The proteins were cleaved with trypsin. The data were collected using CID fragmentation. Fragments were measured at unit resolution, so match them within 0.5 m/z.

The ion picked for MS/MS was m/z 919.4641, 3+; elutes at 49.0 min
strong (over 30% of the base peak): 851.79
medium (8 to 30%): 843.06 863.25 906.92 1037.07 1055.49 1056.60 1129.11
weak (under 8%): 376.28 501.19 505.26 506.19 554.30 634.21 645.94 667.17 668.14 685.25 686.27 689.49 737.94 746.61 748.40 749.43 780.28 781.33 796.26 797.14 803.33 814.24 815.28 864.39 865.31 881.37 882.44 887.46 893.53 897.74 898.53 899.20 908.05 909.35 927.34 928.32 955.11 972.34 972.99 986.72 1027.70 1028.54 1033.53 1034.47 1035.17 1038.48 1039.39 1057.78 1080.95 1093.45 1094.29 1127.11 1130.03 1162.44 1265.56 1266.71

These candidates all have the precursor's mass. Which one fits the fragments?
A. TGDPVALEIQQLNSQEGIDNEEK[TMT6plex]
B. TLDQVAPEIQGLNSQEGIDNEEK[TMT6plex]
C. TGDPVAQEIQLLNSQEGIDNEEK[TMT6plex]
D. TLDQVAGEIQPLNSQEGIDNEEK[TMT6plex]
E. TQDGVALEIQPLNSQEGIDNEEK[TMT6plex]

TQDGVALEIQPLNSQEGIDNEEK[TMT6plex], labeled E. Matched fragment ions of the b and y series: 12 for A, 12 for B, 13 for C, 18 for D and 20 for E.

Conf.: 0.99
Ion assignments:
  376.28 y1
  505.26 y2
  506.19 y2 iso1
  634.21 y3
  685.25 b7
  748.40 y4
  749.43 y4 iso1
  796.26 b8-H2O
  814.24 b8
  815.28 b8 iso1
  851.79 y13^2
  863.25 y5
  864.39 y5 iso1
  906.92 y14-NH3^2 or y14-H2O^2
  927.34 b9
  1033.53 y7
  1034.47 y7 iso1
  1038.48 b10-NH3
  1039.39 b10-NH3 iso1
  1055.49 b10
  1056.60 b10 iso1
  1265.56 b12